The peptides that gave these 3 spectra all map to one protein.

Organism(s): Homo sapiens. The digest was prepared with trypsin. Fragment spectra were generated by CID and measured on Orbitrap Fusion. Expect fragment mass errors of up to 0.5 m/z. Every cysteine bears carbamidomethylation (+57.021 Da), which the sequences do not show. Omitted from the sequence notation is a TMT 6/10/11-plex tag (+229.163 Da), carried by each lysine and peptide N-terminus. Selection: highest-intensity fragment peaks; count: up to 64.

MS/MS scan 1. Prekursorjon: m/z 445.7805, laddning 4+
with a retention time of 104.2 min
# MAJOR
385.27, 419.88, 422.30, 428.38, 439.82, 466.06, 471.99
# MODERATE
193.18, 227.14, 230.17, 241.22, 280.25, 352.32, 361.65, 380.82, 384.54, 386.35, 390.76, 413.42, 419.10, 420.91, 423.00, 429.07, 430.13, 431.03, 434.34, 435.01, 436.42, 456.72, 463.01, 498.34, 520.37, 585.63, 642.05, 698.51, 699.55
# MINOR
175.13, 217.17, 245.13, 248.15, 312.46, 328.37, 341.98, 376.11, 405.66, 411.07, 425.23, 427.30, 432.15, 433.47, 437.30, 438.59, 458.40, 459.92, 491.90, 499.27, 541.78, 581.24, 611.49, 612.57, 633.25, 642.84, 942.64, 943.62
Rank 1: NHKPFSLLPLR
Probability correct: 99%
Annotated peaks:
y1: 175.13
b2++: 241.22
b5+++: 361.65
y3: 385.27
y3 isotope: 386.35
b6+++: 390.76
b3++: 419.88
y9+++: 434.34
y8-H2O++: 463.01
b8+++: 466.06
y8++: 471.99
y4: 498.34
y4 isotope: 499.27
y5: 611.49
b7++: 642.05
y6 or b8++: 698.51
y8: 942.64
y8 isotope: 943.62

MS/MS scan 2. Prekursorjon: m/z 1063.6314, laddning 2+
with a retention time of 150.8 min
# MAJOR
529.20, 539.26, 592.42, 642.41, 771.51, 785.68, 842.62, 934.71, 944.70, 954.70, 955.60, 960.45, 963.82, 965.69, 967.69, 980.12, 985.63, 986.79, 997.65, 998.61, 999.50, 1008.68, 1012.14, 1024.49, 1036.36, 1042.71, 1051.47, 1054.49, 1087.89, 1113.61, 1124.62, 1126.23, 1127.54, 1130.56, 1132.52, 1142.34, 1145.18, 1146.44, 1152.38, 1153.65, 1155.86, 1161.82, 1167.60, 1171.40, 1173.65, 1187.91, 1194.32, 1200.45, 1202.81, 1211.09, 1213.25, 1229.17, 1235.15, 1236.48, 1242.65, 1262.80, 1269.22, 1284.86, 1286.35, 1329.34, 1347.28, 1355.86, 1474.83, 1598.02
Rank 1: ALDLESLSLLGFVYK
Probability correct: 99%
Annotated peaks:
b3: 529.20
y2: 539.26
b4: 642.41
b5: 771.51
y4: 785.68
y5: 842.62
precursor-H2O++: 1054.49
y8: 1155.86
b10: 1284.86
y10: 1355.86
y12: 1598.02

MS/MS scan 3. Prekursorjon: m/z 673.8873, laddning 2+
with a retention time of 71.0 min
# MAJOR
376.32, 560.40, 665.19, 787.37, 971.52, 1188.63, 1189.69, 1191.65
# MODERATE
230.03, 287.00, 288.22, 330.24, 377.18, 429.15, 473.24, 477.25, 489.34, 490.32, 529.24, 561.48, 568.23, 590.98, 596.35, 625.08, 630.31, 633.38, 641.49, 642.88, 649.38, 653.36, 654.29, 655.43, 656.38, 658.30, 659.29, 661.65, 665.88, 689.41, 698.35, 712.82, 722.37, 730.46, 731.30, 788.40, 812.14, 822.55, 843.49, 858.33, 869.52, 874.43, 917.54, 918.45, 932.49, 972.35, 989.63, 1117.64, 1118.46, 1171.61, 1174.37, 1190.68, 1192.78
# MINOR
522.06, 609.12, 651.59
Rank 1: GQNEEALK
Probability correct: 99%
Annotated peaks:
y1: 376.32
y1 isotope: 377.18
y2: 489.34
y2 isotope: 490.32
b3: 529.24
y3: 560.40
y3 isotope: 561.48
a4: 630.31
b4: 658.30
b4 isotope: 659.29
precursor-H2O++: 665.19
y4: 689.41
b5: 787.37
b5 isotope: 788.40
b6: 858.33
y6: 932.49
b7: 971.52
b7 isotope: 972.35

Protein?
Antiviral innate immune response effector IFIT1 (IFIT1, P09914).

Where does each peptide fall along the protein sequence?
GQNEEALK (66-73), NHKPFSLLPLR (197-207), ALDLESLSLLGFVYK (434-448).

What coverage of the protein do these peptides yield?
34 of 478 residues; coverage 7%.